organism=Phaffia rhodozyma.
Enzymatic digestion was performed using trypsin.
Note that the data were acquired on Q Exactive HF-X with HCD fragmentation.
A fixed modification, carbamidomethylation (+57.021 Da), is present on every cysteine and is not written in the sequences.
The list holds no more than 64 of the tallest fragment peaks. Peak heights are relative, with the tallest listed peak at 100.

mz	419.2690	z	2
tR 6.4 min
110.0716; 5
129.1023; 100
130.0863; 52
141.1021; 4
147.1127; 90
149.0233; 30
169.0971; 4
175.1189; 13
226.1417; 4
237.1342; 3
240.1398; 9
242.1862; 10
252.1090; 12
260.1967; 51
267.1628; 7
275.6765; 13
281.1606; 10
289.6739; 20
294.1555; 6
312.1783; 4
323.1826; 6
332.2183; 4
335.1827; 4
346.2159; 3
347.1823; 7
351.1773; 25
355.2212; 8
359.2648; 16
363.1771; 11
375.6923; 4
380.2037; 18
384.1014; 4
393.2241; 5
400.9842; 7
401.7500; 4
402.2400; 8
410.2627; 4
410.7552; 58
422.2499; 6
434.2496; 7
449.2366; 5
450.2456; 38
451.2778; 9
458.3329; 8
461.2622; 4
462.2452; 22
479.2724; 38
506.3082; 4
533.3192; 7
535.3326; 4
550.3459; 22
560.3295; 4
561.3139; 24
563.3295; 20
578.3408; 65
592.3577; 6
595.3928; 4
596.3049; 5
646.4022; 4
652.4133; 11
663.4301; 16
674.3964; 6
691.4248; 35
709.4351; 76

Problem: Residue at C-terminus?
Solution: K = lysine.

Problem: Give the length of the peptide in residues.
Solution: Residues: 8.

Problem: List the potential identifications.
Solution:
#1 KGGHVVIK: confident

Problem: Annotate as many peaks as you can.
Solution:
m/z 147.1127: y1
m/z 260.1967: y2
m/z 359.2648: y3
m/z 458.3329: y4
m/z 595.3928: y5
m/z 652.4133: y6
m/z 709.4351: y7
m/z 355.2212: y7++
m/z 380.2037: b4
m/z 479.2724: b5
m/z 240.1398: b5++
m/z 578.3408: b6
m/z 289.6739: b6++
m/z 691.4248: b7
m/z 346.2159: b7++
m/z 129.1023: y1-H2O
m/z 130.0863: y1-NH3
m/z 242.1862: y2-H2O
m/z 169.0971: b2-NH3
m/z 363.1771: b4-NH3
m/z 461.2622: b5-H2O
m/z 462.2452: b5-NH3
m/z 560.3295: b6-H2O
m/z 561.3139: b6-NH3
m/z 281.1606: b6-NH3++
m/z 674.3964: b7-NH3
m/z 451.2778: a5
m/z 550.3459: a6
m/z 663.4301: a7
m/z 410.2627: prec-H2O++
m/z 410.7552: prec-NH3++
m/z 237.1342: internal HV
m/z 252.1090: internal GGH
m/z 294.1555: internal GHV
m/z 351.1773: internal GGHV
m/z 393.2241: internal GHVV
m/z 110.0716: immonium H

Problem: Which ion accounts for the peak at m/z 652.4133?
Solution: The signal at m/z 652.4133 corresponds to y6, namely the last 6 residues (GHVVIK), charge 1+.

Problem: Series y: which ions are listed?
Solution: y1, y2, y3, y4, y5, y6 and y7.